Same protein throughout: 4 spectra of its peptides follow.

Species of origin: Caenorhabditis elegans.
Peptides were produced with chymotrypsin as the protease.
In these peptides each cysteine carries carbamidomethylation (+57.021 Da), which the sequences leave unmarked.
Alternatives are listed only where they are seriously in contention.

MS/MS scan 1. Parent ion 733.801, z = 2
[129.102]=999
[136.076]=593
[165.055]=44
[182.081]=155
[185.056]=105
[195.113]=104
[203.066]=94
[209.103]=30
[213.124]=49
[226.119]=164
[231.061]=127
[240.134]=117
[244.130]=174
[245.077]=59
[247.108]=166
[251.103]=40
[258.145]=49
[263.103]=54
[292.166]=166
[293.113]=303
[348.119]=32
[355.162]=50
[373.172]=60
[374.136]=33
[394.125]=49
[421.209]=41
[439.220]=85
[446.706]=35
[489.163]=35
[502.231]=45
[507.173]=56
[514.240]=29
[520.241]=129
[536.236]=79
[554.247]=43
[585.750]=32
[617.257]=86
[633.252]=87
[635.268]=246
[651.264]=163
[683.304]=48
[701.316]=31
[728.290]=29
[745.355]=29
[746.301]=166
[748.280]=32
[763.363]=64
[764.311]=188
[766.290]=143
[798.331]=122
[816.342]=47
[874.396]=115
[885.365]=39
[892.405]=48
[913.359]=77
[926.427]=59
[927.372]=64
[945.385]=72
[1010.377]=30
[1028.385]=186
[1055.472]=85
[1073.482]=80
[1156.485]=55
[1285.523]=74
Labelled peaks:
* 182.081 = y1
* 439.220 = y3
* 554.247 = y4
* 701.316 = y5
* 816.342 = y6
* 945.385 = y7
* 1073.482 = y8
* 231.061 = b2
* 394.125 = b3
* 651.264 = b5
* 766.290 = b6
* 913.359 = b7
* 1028.385 = b8
* 1156.485 = b9
* 1285.523 = b10
* 293.113 = y2-H2O
* 421.209 = y3-H2O
* 536.236 = y4-H2O
* 683.304 = y5-H2O
* 798.331 = y6-H2O
* 927.372 = y7-H2O
* 1055.472 = y8-H2O
* 633.252 = b5-H2O
* 748.280 = b6-H2O
* 1010.377 = b8-H2O
* 203.066 = a2
* 885.365 = a7
* 240.134 = KE-H2O internal
* 244.130 = DK internal
* 245.077 = ED internal
* 258.145 = KE internal
* 263.103 = DF internal
* 292.166 = YK internal
* 355.162 = KED-H2O internal
* 373.172 = KED internal
* 507.173 = EDFD internal
* 520.241 = KEDF internal
* 136.076 = Imm-Y
Potential peptides:
* DDYKEDFDKEY (99%)

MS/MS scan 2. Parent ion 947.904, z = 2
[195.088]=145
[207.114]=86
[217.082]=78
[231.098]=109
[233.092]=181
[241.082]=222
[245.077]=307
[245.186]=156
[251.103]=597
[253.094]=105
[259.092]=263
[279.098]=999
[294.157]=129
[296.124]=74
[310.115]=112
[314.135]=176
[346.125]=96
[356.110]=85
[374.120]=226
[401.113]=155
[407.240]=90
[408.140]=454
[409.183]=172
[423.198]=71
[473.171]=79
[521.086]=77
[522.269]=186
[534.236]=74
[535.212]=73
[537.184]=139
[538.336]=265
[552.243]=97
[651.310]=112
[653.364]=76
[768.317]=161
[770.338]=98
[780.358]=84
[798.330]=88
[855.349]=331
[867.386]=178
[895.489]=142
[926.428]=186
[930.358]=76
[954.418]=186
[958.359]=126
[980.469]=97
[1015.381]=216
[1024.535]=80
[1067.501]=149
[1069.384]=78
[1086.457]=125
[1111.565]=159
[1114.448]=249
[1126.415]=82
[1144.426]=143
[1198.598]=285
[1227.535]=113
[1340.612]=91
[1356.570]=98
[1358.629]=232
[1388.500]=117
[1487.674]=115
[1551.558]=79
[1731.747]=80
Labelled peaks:
* 245.186 = y2
* 538.336 = y5
* 653.364 = y6
* 895.489 = y8
* 1024.535 = y9
* 1111.565 = y10
* 1198.598 = y11
* 1358.629 = y12
* 1487.674 = y13
* 1731.747 = y15
* 279.098 = b2
* 408.140 = b3
* 537.184 = b4
* 1551.558 = b13
* 1340.612 = y12-H2O
* 251.103 = a2
* 294.157 = HGV internal
* 310.115 = DHG internal
* 346.125 = SEE internal
* 356.110 = DEE-H2O internal
* 374.120 = DEE internal
* 407.240 = HGVL internal
* 409.183 = DHGV internal
* 423.198 = LDHG internal
Potential peptides:
* YDEECSSEELDHGVLL (99%)

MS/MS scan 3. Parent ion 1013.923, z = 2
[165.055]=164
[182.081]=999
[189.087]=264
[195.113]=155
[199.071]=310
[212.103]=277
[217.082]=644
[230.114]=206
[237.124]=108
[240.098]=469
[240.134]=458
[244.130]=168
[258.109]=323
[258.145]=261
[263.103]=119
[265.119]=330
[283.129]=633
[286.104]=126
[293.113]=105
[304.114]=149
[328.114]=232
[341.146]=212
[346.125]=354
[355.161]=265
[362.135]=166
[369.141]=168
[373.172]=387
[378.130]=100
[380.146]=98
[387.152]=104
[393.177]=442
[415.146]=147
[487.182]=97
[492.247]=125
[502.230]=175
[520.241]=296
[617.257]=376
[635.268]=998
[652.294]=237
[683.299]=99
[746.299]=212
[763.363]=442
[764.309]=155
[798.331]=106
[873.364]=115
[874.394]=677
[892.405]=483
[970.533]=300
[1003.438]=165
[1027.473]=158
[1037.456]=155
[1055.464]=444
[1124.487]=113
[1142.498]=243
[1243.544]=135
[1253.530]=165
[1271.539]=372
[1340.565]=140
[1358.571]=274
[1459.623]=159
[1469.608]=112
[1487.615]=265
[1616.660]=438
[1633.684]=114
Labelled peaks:
* 182.081 = y1
* 283.129 = y2
* 258.145 = b2
* 373.172 = b3
* 520.241 = b4
* 635.268 = b5
* 763.363 = b6
* 892.405 = b7
* 1055.464 = b8
* 1142.498 = b9
* 1271.539 = b10
* 1358.571 = b11
* 1487.615 = b12
* 1616.660 = b13
* 265.119 = y2-H2O
* 393.177 = y3-H2O
* 240.134 = b2-H2O
* 355.161 = b3-H2O
* 502.230 = b4-H2O
* 617.257 = b5-H2O
* 874.394 = b7-H2O
* 1037.456 = b8-H2O
* 1124.487 = b9-H2O
* 1253.530 = b10-H2O
* 1340.565 = b11-H2O
* 1469.608 = b12-H2O
* 492.247 = a4
* 1027.473 = a8
* 1243.544 = a10
* 1459.623 = a12
* 189.087 = SE-CO internal
* 199.071 = SE-H2O internal
* 212.103 = QT-H2O internal
* 217.082 = SE internal
* 230.114 = QT internal
* 240.098 = EQ-H2O internal
* 244.130 = DK internal
* 258.109 = EQ internal
* 263.103 = DF internal
* 286.104 = SES-H2O internal
* 293.113 = EY internal
* 304.114 = SES internal
* 328.114 = ESE-H2O internal
* 346.125 = ESE internal
* 362.135 = EYS-H2O internal
* 369.141 = EEQ-H2O internal
* 378.130 = DFD internal
* 380.146 = EYS internal
* 387.152 = EEQ internal
Potential peptides:
* KEDFDKEYSESEEQTY (90%)
* EKDFDKEYSESEEQTY (5%)

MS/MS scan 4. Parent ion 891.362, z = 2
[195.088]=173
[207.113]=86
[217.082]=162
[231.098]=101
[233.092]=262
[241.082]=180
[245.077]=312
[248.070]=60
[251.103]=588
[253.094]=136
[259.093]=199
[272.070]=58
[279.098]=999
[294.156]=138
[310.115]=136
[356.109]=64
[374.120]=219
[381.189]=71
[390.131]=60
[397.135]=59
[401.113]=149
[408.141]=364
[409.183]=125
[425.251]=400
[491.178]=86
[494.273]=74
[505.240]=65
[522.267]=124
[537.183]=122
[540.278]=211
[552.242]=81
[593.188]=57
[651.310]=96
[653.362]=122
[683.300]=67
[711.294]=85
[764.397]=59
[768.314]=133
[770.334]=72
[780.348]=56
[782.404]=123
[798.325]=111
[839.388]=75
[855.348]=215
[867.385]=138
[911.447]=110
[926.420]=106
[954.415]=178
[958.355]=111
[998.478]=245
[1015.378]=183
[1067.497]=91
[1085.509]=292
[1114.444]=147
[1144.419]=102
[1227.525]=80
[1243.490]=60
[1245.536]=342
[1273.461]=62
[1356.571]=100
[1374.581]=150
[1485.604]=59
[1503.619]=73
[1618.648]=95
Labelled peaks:
* 425.251 = y4
* 540.278 = y5
* 653.362 = y6
* 782.404 = y7
* 911.447 = y8
* 998.478 = y9
* 1085.509 = y10
* 1245.536 = y11
* 1374.581 = y12
* 1503.619 = y13
* 1618.648 = y14
* 279.098 = b2
* 408.141 = b3
* 537.183 = b4
* 522.267 = y5-H2O
* 764.397 = y7-H2O
* 1067.497 = y10-H2O
* 1227.525 = y11-H2O
* 1356.571 = y12-H2O
* 1485.604 = y13-H2O
* 390.131 = b3-H2O
* 251.103 = a2
* 195.088 = HG internal
* 217.082 = SE internal
* 231.098 = EE-CO internal
* 241.082 = EE-H2O internal
* 245.077 = DE internal
* 248.070 = CS internal
* 253.094 = DH internal
* 259.093 = EE internal
* 294.156 = HGV internal
* 310.115 = DHG internal
* 356.109 = DEE-H2O internal
* 374.120 = DEE internal
* 409.183 = DHGV internal
Potential peptides:
* YDEECSSEELDHGVL (99%)

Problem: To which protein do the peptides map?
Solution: Cathepsin L-like (cpl-1, O45734).

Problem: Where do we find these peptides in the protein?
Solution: DDYKEDFDKEY (33-43), KEDFDKEYSESEEQTY (36-51), YDEECSSEELDHGVL (272-286), YDEECSSEELDHGVLL (272-287).

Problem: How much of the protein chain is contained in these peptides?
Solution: The peptides include 35 of the 337 residues of the protein (10%).